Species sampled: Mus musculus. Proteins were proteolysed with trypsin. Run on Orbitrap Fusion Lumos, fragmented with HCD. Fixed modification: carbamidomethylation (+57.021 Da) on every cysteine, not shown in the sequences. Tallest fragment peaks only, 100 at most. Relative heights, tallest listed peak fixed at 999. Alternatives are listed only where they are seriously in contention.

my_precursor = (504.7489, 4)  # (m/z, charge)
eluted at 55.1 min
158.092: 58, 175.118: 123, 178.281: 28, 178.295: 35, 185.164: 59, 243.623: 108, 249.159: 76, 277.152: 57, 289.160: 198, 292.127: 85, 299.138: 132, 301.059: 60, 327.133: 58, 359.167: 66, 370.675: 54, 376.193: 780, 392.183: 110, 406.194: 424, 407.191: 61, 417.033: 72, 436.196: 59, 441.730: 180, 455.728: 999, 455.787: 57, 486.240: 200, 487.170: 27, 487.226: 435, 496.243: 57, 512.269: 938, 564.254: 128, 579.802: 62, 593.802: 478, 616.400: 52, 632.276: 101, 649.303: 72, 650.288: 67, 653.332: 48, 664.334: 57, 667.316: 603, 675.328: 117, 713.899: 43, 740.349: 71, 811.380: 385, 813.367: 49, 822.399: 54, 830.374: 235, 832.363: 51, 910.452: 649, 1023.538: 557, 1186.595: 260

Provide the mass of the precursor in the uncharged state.
A neutral mass of 2014.966 Da follows from (m/z − 1.00728) × 4.

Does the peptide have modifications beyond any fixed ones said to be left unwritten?
No modifications to list.

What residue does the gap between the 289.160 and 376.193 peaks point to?
It works out to 87.033, which fits serine (S) (residue mass 87.032).

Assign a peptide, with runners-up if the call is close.
HRPSFDAVLYYYQSGGR, probability 99%

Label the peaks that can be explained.
y1-NH3: 158.09
y1: 175.12
y5-H2O^2: 243.62
int(LY-CO): 249.16
int(LY): 277.15
y3: 289.16
int(YQ): 292.13
int(YY-CO): 299.14
int(YY): 327.13
y4-NH3: 359.17
b6^2: 370.68
y4: 376.19
b7^2: 406.19
y14^4: 407.19
b8^2: 455.73
y5-H2O: 486.24
y5-NH3: 487.23
b9^2: 512.27
b10^2: 593.80
y6-H2O: 649.30
y6-NH3: 650.29
y6: 667.32
b11^2: 675.33
b6: 740.35
b7: 811.38
y7: 830.37
b8: 910.45
b9: 1023.54
b10: 1186.60